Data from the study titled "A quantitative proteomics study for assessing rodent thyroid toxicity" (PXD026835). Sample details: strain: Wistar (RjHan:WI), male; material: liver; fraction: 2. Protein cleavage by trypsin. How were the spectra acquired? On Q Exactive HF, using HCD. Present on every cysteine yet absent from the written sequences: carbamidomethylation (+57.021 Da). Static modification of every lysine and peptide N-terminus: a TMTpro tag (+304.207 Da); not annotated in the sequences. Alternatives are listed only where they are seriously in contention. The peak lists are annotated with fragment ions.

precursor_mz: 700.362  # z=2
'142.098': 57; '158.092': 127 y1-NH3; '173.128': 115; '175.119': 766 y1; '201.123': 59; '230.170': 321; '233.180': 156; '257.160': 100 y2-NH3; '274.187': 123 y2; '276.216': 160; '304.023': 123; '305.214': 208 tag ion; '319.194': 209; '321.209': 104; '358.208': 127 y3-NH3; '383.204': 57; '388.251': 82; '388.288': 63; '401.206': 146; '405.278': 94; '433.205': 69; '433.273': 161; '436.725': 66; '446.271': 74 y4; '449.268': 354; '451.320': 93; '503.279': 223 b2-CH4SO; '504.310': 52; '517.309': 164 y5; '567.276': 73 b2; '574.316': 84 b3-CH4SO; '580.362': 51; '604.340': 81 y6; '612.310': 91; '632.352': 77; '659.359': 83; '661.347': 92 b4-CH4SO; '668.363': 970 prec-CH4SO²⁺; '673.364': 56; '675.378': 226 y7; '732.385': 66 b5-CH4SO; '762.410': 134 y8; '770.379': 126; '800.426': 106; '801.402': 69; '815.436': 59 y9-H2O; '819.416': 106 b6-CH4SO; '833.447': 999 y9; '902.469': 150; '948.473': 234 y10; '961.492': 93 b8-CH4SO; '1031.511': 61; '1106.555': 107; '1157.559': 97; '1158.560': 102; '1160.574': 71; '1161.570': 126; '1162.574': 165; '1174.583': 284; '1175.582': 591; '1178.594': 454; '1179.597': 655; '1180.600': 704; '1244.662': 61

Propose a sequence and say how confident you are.
M(+15.99)DASASAATVR 0.99

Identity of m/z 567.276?
The ion b2 accounts for m/z 567.276: the first 2 residues (MD), charge 1+.

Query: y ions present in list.
y1, y2, y4, y5, y6, y7, y8, y9 and y10.